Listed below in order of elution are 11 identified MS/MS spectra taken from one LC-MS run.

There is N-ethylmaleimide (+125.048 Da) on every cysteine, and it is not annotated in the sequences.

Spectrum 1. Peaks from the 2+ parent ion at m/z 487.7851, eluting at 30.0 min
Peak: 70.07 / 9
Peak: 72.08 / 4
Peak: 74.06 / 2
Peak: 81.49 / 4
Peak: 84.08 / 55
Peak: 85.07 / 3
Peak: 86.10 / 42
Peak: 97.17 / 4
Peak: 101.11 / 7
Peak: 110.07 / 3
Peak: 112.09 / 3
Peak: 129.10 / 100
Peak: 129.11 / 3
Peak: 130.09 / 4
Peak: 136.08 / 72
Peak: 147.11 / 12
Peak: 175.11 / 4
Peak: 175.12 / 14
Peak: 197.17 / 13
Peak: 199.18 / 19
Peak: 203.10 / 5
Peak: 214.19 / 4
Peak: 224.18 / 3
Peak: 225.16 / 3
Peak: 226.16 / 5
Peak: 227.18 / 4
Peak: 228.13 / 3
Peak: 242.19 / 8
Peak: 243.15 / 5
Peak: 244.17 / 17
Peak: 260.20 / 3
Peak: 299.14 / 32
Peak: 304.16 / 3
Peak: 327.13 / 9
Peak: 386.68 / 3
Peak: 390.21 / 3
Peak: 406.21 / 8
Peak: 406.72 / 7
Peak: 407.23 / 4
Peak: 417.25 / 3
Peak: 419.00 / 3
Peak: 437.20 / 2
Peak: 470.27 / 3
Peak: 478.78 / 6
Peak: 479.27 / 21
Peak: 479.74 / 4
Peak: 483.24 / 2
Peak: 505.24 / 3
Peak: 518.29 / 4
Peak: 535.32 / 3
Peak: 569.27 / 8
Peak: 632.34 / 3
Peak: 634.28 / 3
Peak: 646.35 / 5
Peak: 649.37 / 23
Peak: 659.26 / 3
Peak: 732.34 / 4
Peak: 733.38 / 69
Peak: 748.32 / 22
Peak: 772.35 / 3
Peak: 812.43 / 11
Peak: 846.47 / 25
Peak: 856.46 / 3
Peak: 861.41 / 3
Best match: KISQTLER [0.99]
Calculated mass: 973.5556 Da
Explained intensity: 37%
Fragment ions:
- 175.12: y_1
- 304.16: y_2
- 417.25: y_3
- 518.29: y_4
- 646.35: y_5
- 733.38: y_6
- 846.47: y_7
- 242.19: b_2
- 224.18: b_2-H2O
- 225.16: b_2-NH3
- 101.11: a_1
- 214.19: a_2
- 478.78: precursor-H2O++
- 479.27: precursor-NH3++
- 74.06: imm. T
- 84.08: imm. K-NH3
- 86.10: imm. L/I
- 112.09: imm. R-NH3

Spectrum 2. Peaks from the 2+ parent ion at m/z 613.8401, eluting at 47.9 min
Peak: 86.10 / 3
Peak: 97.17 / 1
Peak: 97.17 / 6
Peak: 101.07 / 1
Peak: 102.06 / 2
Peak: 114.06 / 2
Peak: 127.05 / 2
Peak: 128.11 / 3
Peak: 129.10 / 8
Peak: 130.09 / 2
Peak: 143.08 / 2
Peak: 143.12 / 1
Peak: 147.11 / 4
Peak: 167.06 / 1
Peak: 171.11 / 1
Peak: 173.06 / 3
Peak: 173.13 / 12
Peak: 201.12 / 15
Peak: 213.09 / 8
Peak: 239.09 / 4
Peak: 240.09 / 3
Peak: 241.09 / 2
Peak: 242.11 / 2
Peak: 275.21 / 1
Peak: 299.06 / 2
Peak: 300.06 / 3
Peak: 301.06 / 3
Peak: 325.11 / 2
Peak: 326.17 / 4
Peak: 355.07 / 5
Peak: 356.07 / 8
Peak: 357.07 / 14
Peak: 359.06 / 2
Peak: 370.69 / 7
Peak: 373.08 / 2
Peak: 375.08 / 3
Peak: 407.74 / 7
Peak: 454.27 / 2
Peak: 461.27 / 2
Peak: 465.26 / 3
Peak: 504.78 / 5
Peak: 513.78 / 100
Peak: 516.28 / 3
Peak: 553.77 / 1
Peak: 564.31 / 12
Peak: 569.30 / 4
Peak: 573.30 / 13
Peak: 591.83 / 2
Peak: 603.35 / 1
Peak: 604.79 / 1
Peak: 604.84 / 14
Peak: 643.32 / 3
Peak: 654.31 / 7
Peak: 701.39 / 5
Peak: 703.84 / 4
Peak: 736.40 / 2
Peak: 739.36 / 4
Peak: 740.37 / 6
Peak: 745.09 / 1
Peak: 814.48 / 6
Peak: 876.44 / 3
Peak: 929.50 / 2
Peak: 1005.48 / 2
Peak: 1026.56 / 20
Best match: VTPDLKGPGAGSK [0.99]
Calculated mass: 1225.6667 Da
Explained intensity: 65%
Fragment ions:
- 147.11: y_1
- 516.28: y_6
- 573.30: y_7
- 701.39: y_8
- 814.48: y_9
- 407.74: y_9++
- 929.50: y_10
- 465.26: y_10++
- 1026.56: y_11
- 513.78: y_11++
- 564.31: y_12++
- 201.12: b_2
- 129.10: y_1-H2O
- 130.09: y_1-NH3
- 504.78: y_11-H2O++
- 173.13: a_2
- 604.84: precursor-H2O++
- 213.09: internal PD
- 326.17: internal PDL
- 454.27: internal PDLK
- 86.10: imm. L/I
Probable second peptide in the scan: GDSTAVSNTESDAAAADKK, 3+, precursor 613.29. Ions: b_2 173.06, y_2 275.21, y_4 461.27, y_6 603.35, y_9 876.44, y_10 1005.48

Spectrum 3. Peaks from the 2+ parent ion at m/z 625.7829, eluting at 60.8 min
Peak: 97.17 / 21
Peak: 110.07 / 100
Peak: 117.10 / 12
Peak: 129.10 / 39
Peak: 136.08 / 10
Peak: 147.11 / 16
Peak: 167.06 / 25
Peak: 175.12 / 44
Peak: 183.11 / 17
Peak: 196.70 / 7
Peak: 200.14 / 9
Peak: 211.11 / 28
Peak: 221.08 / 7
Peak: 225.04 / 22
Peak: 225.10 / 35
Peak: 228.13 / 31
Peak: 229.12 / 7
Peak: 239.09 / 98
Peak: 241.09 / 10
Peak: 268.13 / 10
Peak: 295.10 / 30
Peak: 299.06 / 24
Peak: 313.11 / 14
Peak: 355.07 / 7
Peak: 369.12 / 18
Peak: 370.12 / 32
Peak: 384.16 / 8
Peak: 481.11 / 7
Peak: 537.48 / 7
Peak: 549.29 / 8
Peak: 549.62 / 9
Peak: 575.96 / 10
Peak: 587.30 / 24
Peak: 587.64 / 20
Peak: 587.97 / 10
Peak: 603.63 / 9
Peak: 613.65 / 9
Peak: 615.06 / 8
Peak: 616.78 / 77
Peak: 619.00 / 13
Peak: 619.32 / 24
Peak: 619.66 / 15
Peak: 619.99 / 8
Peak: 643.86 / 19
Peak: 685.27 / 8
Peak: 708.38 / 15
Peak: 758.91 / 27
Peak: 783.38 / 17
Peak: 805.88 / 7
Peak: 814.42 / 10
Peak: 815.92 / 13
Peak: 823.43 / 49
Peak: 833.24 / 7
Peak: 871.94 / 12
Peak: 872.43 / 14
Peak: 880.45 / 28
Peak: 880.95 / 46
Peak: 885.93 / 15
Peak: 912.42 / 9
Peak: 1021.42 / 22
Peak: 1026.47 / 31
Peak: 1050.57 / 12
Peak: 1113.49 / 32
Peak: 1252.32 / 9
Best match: HSNESGFVSMR [0.99]
Calculated mass: 1249.5510 Da
Explained intensity: 26%
Fragment ions:
- 175.12: y_1
- 783.38: y_7
- 912.42: y_8
- 1026.47: y_9
- 1113.49: y_10
- 225.10: b_2
- 616.78: precursor-H2O++
- 110.07: imm. H

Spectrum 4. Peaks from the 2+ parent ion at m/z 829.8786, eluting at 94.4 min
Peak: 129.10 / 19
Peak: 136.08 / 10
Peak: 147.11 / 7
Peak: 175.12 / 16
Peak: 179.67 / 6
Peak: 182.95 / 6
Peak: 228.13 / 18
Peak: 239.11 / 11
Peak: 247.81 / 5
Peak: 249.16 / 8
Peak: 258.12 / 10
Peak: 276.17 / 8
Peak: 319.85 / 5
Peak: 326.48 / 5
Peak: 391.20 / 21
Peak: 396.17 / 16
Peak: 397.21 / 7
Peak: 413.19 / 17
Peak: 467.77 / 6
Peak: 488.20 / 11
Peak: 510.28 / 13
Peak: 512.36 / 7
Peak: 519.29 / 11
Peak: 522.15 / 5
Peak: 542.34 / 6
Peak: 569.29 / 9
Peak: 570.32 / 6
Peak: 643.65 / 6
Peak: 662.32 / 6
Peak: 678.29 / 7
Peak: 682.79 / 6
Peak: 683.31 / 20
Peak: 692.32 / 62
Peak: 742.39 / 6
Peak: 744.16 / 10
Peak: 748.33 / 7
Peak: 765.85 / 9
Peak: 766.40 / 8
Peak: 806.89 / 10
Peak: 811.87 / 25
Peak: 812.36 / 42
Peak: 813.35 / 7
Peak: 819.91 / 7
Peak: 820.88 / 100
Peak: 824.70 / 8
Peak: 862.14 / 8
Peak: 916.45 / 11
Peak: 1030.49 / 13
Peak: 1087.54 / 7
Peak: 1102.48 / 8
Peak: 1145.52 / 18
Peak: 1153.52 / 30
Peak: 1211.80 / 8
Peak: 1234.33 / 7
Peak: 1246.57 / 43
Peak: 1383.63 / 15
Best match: QFHTDNSFYSASVR [0.99]
Calculated mass: 1657.7485 Da
Explained intensity: 49%
Fragment ions:
- 175.12: y_1
- 519.29: y_5
- 916.45: y_8
- 1030.49: y_9
- 1145.52: y_10
- 1246.57: y_11
- 1383.63: y_12
- 692.32: y_12++
- 765.85: y_13++
- 413.19: b_3
- 683.31: y_12-H2O++
- 258.12: b_2-H2O
- 396.17: b_3-NH3
- 820.88: precursor-H2O++
- 239.11: internal HT
- 136.08: imm. Y

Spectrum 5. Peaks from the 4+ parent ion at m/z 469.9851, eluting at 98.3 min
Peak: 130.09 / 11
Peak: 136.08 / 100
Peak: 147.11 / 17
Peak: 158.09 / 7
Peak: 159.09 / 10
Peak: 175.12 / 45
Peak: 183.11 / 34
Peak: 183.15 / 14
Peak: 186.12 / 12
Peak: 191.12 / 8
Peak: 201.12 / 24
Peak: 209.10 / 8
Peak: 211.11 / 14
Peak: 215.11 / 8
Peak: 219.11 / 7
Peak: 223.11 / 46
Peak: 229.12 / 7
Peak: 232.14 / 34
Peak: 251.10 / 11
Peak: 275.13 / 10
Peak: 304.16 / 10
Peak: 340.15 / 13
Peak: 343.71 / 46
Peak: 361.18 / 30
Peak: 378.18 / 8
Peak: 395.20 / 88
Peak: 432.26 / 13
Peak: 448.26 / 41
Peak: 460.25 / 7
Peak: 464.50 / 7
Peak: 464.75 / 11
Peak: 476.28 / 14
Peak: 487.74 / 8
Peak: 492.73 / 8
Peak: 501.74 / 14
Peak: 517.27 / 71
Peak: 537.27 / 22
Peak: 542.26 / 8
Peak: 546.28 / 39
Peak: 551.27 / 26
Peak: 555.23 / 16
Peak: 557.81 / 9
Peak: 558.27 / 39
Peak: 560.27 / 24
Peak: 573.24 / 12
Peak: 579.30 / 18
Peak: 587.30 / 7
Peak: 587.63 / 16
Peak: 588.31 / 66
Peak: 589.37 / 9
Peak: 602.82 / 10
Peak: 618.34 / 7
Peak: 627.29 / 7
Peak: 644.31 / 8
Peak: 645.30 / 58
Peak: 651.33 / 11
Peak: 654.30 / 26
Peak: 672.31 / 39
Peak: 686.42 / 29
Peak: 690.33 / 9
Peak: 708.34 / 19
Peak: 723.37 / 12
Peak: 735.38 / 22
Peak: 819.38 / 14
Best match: ESDRKPGSYVLSYYGR [0.90]
Calculated mass: 1875.9115 Da
Explained intensity: 34%
Fragment ions:
- 175.12: y_1
- 232.14: y_2
- 395.20: y_3
- 558.27: y_4
- 645.30: y_5
- 560.27: b_10++
- 158.09: y_1-NH3
- 215.11: y_2-NH3
- 378.18: y_3-NH3
- 627.29: y_5-H2O
- 501.74: b_9-H2O++
- 551.27: b_10-H2O++
- 651.33: b_12-H2O++
- 136.08: imm. Y

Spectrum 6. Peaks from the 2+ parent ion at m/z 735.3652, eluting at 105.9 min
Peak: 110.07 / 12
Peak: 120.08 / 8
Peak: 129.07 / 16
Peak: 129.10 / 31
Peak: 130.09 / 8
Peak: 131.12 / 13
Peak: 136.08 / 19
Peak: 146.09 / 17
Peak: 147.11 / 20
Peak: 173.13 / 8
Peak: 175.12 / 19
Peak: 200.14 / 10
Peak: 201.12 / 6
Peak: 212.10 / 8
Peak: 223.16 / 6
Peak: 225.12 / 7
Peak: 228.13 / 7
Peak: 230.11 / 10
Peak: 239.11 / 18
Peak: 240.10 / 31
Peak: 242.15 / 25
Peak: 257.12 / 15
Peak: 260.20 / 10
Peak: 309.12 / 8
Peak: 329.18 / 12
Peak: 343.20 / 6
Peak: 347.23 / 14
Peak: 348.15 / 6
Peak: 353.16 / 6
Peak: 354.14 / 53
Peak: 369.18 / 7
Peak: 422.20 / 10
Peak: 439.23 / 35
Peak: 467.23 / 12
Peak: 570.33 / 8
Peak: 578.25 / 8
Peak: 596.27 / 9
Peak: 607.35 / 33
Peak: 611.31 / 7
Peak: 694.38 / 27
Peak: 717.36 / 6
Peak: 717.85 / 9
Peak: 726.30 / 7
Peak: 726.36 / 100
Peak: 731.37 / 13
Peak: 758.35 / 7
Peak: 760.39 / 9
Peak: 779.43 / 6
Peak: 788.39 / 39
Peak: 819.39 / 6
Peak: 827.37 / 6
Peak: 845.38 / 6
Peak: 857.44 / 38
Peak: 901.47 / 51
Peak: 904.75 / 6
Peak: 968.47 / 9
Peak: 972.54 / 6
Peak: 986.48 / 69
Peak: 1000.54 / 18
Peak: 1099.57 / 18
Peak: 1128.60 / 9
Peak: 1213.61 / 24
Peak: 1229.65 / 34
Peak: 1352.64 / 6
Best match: QQNIEYSPYSIK [0.99]
Calculated mass: 1468.7198 Da
Explained intensity: 56%
Fragment ions:
- 147.11: y_1
- 260.20: y_2
- 347.23: y_3
- 607.35: y_5
- 694.38: y_6
- 857.44: y_7
- 986.48: y_8
- 1099.57: y_9
- 1213.61: y_10
- 257.12: b_2
- 129.10: y_1-H2O
- 130.09: y_1-NH3
- 968.47: y_8-H2O
- 239.11: b_2-H2O
- 240.10: b_2-NH3
- 353.16: b_3-H2O
- 354.14: b_3-NH3
- 467.23: b_4-NH3
- 596.27: b_5-NH3
- 758.35: b_6-H2O
- 845.38: b_7-H2O
- 726.36: precursor-H2O++
- 173.13: internal SI-CO
- 200.14: internal NI-CO
- 201.12: internal SI
- 228.13: internal NI
- 348.15: internal YSP
- 136.08: imm. Y
Probable second peptide in the scan: LQTQVIGGELQER, 2+, precursor 735.90. Ions: y_1 175.12, b_2 242.15, b_3 343.20, b_5 570.33, y_6 731.37, y_7 788.39, y_8 901.47, y_9 1000.54, y_10 1128.60, y_11 1229.65

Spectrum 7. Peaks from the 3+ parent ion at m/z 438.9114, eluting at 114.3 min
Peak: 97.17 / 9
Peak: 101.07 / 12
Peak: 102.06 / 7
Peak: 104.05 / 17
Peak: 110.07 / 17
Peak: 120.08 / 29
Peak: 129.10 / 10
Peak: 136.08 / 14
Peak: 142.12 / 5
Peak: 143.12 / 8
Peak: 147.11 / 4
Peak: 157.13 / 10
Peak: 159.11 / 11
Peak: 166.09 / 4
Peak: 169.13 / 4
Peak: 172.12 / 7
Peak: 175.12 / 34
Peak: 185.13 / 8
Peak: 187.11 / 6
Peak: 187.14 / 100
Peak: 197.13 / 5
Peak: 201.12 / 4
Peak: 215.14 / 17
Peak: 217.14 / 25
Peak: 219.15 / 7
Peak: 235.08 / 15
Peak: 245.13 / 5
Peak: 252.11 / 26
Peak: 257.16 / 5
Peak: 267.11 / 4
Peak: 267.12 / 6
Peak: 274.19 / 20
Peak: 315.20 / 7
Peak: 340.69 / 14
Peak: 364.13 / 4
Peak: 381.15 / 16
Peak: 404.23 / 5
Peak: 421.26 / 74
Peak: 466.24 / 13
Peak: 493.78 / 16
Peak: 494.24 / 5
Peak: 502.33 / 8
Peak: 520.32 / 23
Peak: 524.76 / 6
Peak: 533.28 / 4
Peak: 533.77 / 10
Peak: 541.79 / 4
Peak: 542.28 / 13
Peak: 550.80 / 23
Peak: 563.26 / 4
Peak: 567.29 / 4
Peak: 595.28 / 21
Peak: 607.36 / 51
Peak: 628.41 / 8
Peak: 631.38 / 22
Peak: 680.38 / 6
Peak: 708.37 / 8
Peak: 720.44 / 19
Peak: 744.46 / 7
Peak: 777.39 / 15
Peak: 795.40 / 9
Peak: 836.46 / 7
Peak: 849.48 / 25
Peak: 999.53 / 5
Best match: TINHEISVFVR [0.99]
Calculated mass: 1313.7092 Da
Explained intensity: 70%
Fragment ions:
- 175.12: y_1
- 274.19: y_2
- 421.26: y_3
- 520.32: y_4
- 607.36: y_5
- 720.44: y_6
- 849.48: y_7
- 493.78: y_8++
- 550.80: y_9++
- 215.14: b_2
- 466.24: b_4
- 595.28: b_5
- 708.37: b_6
- 795.40: b_7
- 257.16: y_2-NH3
- 404.23: y_3-NH3
- 541.79: y_9-H2O++
- 542.28: y_9-NH3++
- 197.13: b_2-H2O
- 777.39: b_7-H2O
- 187.14: a_2
- 567.29: a_5
- 680.38: a_6
- 159.11: internal SV-CO
- 187.11: internal SV
- 201.12: internal IS
- 252.11: internal NH
- 267.11: internal HE
- 381.15: internal NHE
- 494.24: internal INHE
- 102.06: imm. E
- 110.07: imm. H
- 120.08: imm. F

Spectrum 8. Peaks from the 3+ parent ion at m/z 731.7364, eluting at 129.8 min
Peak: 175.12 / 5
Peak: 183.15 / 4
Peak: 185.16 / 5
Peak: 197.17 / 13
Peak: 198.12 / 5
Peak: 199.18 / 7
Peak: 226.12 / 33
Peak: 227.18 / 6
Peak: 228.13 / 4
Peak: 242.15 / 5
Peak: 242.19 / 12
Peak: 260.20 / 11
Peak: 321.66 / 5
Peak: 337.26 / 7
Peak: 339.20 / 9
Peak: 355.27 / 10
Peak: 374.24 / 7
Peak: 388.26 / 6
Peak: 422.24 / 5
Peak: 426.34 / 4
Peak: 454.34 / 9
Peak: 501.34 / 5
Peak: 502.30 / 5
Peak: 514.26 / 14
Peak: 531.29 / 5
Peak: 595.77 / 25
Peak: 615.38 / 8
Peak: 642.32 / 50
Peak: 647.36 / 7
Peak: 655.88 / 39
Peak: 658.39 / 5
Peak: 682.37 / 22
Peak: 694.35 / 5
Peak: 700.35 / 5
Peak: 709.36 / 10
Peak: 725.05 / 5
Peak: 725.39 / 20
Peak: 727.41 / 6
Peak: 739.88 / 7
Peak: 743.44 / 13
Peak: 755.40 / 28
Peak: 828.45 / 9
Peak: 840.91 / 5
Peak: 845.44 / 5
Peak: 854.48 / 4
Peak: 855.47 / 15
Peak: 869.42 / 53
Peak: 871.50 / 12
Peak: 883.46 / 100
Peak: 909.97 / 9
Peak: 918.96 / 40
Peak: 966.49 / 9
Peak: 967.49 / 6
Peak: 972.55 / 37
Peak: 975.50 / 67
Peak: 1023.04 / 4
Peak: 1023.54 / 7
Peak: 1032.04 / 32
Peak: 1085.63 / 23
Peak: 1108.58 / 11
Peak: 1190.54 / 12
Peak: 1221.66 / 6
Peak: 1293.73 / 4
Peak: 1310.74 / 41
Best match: RIEDQLQPQITQQNLQLK [0.99]
Calculated mass: 2192.1913 Da
Explained intensity: 53%
Fragment ions:
- 260.20: y_2
- 388.26: y_3
- 501.34: y_4
- 615.38: y_5
- 743.44: y_6
- 871.50: y_7
- 972.55: y_8
- 1085.63: y_9
- 1310.74: y_11
- 655.88: y_11++
- 514.26: b_4
- 642.32: b_5
- 321.66: b_5++
- 755.40: b_6
- 883.46: b_7
- 1108.58: b_9
- 1221.66: b_10
- 242.19: y_2-H2O
- 854.48: y_7-NH3
- 1293.73: y_11-NH3
- 647.36: y_11-NH3++
- 727.41: a_6
- 855.47: a_7
- 198.12: internal QP-CO
- 226.12: internal QP
- 228.13: internal NL
- 242.15: internal QL
- 339.20: internal LQP

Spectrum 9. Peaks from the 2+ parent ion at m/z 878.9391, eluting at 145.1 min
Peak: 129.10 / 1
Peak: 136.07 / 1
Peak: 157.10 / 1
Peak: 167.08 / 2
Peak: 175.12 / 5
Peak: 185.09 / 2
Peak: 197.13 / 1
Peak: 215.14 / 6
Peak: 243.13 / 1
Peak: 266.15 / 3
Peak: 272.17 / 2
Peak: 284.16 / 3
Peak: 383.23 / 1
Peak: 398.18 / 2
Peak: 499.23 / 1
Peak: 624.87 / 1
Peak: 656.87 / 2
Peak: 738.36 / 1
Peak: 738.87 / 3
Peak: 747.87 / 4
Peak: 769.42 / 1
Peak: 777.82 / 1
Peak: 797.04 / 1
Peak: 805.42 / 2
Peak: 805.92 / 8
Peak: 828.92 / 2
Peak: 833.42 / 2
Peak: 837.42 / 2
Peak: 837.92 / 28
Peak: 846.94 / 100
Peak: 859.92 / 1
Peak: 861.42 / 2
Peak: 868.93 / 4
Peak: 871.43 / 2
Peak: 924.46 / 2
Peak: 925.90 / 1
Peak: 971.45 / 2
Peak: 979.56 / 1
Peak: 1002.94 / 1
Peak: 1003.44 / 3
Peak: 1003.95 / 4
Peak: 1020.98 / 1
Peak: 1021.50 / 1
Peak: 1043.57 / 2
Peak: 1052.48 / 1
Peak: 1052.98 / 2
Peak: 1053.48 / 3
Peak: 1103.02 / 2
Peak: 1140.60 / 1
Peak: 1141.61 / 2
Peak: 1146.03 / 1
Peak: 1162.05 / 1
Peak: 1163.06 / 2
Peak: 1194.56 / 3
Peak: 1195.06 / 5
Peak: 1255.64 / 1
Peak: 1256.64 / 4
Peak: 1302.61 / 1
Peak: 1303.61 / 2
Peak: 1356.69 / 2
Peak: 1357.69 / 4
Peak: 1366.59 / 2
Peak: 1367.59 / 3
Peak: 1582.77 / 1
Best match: CSERLPLPM[Oxidation]SEVVR [0.90]
Calculated mass: 1755.8648 Da
Explained intensity: 47%
Fragment ions:
- 175.12: y_1
- 833.42: y_7
- 1043.57: y_9
- 656.87: y_11++
- 924.46: b_7
- 1021.50: b_8
- 1582.77: b_13
- 769.42: y_7-CH4SO
- 979.56: y_9-CH4SO
- 624.87: y_11-CH4SO++
- 1366.59: b_11-H2O
- 1367.59: b_11-NH3
- 846.94: precursor-CH4SO++

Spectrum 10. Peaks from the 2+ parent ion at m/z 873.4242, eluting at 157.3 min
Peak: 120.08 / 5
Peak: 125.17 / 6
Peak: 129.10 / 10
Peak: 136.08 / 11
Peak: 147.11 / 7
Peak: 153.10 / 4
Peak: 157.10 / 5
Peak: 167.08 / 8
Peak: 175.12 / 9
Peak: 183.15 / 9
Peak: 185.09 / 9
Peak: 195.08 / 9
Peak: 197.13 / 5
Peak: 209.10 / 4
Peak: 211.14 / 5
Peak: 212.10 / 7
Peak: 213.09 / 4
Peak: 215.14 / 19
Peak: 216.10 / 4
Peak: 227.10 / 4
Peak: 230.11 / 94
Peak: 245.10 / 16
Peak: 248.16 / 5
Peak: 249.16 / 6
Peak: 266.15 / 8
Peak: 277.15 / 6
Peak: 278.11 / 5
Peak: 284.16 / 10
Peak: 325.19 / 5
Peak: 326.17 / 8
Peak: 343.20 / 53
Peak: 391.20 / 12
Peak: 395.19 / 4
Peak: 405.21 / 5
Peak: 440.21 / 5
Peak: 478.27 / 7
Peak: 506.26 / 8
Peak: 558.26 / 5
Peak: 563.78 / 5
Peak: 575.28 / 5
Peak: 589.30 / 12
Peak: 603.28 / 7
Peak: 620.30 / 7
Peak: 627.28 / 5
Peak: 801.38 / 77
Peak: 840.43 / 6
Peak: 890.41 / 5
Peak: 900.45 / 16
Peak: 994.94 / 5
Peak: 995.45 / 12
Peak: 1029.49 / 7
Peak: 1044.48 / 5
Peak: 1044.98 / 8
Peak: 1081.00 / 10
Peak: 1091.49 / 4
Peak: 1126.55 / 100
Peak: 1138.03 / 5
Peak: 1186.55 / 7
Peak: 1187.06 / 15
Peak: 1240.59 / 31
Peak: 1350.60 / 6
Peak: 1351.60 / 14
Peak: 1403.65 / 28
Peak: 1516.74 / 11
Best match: TQLYNPEVPDCLTK [0.99]
Calculated mass: 1744.8342 Da
Explained intensity: 72%
Fragment ions:
- 147.11: y_1
- 248.16: y_2
- 589.30: y_4
- 801.38: y_6
- 900.45: y_7
- 1029.49: y_8
- 1126.55: y_9
- 563.78: y_9++
- 1240.59: y_10
- 1403.65: y_11
- 1516.74: y_12
- 230.11: b_2
- 343.20: b_3
- 506.26: b_4
- 620.30: b_5
- 129.10: y_1-H2O
- 212.10: b_2-H2O
- 213.09: b_2-NH3
- 325.19: b_3-H2O
- 326.17: b_3-NH3
- 603.28: b_5-NH3
- 478.27: a_4
- 197.13: internal VP
- 215.14: internal LT
- 227.10: internal PE
- 249.16: internal LY-CO
- 277.15: internal LY
- 278.11: internal YN
- 391.20: internal LYN
- 405.21: internal QLY
- 440.21: internal NPEV
- 136.08: imm. Y

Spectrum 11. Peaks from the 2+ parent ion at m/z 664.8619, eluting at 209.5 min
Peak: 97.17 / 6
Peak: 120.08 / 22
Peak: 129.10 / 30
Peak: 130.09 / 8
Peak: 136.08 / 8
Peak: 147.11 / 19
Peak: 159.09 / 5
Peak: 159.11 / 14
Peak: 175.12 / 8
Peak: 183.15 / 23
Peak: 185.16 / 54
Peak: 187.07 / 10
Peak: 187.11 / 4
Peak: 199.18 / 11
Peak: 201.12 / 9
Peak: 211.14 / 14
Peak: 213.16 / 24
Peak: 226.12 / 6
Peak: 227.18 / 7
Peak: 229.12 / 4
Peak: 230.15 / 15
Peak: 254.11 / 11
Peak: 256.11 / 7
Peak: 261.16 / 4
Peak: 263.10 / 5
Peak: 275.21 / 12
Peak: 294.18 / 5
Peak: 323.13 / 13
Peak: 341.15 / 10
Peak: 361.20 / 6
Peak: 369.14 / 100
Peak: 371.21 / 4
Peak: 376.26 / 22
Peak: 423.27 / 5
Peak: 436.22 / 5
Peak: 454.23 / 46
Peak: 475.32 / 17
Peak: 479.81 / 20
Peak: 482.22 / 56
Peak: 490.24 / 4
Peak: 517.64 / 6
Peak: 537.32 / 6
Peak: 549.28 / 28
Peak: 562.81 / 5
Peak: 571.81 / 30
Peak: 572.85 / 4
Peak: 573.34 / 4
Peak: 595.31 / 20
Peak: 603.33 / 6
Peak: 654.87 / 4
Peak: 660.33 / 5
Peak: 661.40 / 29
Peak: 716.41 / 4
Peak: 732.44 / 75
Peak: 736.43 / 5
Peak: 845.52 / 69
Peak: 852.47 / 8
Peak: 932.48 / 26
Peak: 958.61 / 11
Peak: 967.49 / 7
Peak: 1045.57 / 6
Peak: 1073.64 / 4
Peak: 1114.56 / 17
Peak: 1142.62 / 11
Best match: SVPLSELLEWR [0.90]
Calculated mass: 1327.7136 Da
Explained intensity: 14%
Fragment ions:
- 175.12: y_1
- 361.20: y_2
- 490.24: y_3
- 603.33: y_4
- 716.41: y_5
- 932.48: y_7
- 1045.57: y_8
- 1142.62: y_9
- 571.81: y_9++
- 187.11: b_2
- 562.81: y_9-H2O++
- 595.31: b_6-H2O
- 159.11: a_2
- 159.09: imm. W

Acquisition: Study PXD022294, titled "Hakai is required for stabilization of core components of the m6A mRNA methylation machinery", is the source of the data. The sample under study is from Drosophila melanogaster. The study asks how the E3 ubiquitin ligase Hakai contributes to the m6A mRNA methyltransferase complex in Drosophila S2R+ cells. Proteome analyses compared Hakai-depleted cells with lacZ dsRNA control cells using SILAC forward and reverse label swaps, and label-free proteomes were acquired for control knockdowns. Protease used: trypsin. Instrument: Q Exactive Plus; fragmentation: HCD.